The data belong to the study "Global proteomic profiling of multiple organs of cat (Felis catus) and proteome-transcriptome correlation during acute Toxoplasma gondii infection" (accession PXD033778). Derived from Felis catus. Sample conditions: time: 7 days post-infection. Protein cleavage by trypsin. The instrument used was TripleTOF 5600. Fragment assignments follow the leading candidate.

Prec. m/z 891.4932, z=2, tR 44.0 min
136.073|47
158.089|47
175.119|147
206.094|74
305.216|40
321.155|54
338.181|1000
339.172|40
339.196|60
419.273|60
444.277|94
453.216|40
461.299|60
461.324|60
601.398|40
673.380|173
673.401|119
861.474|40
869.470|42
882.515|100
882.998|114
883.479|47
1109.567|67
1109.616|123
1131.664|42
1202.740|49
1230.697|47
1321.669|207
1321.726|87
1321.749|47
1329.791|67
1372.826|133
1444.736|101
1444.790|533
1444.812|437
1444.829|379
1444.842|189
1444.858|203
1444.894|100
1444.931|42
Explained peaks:
175.12 y1 +R
338.18 y2 +Y
453.22 y3 +D
1109.62 y9
1321.67 y11 +PD
673.40 b3 +[iTRAQ8plex]-RPD
1131.66 b7
1230.70 b8 +V
1329.79 b9 +V
1444.81 b10 +D
158.09 y1-NH3
321.16 y2-NH3
883.00 precursor-NH3++
136.07 Y immonium
Peptide call: [iTRAQ8plex]-RPDLLTMVVDYR - near certain, 99%
PTMs: an iTRAQ 8-plex tag on the N-terminus
Chemical formula: C72[13C]7H132N21[15N]O22S
Calculated mass: 1780.9812 Da
Precursor error: -5.3 ppm
Species: Felis catus
Measured neutral mass: 1780.972 Da